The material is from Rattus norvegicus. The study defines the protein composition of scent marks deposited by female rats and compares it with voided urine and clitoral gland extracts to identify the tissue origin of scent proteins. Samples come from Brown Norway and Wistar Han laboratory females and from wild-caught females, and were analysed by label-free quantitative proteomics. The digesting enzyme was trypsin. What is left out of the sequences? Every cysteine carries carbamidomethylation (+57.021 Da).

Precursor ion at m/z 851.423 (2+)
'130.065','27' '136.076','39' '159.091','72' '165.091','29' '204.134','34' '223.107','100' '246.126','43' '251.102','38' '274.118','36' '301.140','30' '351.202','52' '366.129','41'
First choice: SYDWSQITTVAVFGK
Chance of being right: 0.90
Modifications: none; Calculated mass: 1700.8410 Da; Order not shown by the fragments: S1-Y2, W4-V12, G14-K15
Peak assignments:
136.076: Y immonium
159.091: W immonium
204.134: y2
223.107: a2
246.126: int WS-CO
251.102: b2
274.118: int WS
351.202: y3
366.129: b3